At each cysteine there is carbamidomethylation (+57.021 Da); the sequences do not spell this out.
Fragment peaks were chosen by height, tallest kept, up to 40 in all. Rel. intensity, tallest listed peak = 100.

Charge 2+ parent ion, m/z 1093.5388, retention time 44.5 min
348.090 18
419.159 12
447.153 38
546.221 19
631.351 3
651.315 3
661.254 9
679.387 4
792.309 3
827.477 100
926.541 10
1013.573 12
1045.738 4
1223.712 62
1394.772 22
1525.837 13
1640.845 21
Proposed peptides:
1. [+27.9949]-GM[+15.9949]DVVDMGNPLSVPVGGATLGR (40%)
Precursor neutral mass: 2185.063 Da
Labelled peaks: y(7) 631.351, y(9) 827.477, y(10) 926.541, y(11) 1013.573, y(13) 1223.712, y(15) 1394.772, y(16) 1525.837, y(17) 1640.845, b(3) 348.090, b(4) 447.153, b(5) 546.221, b(6) 661.254, a(4) 419.159

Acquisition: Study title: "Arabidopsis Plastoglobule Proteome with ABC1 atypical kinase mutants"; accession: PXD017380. Origin (species): Arabidopsis thaliana. Experimental condition: strain: Col-0; time: 2.5 weeks growth; medium: soil, 16 hour photoperiod. Digestion: trypsin. Spectra were acquired on Q Exactive.